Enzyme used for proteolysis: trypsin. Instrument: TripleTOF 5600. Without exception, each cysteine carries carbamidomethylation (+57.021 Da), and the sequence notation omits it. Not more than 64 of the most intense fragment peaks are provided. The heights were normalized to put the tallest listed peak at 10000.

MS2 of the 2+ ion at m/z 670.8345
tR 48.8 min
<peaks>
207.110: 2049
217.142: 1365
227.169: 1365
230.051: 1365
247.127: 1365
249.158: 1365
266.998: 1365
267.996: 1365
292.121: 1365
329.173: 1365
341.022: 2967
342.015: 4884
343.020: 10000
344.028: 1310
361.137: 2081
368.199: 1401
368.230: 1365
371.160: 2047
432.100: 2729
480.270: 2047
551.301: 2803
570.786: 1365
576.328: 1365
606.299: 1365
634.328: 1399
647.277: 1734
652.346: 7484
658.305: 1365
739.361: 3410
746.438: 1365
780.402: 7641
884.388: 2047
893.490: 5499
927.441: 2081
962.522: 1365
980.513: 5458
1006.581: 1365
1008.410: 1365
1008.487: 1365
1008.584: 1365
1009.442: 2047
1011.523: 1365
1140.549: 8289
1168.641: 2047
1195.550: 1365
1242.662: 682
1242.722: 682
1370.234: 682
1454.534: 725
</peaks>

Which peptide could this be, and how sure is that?
SICSLQTATGFR
Assignment confidence: 99%
Lower-ranked matches: none found

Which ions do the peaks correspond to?
551.301 is y(5)+ | 652.346 is y(6)+ | 780.402 is y(7)+ | 893.490 is y(8)+ | 980.513 is y(9)+ | 1140.549 is y(10)+ | 570.786 is y(10)++ | 634.328 is y(6)-H2O+ | 962.522 is y(9)-H2O+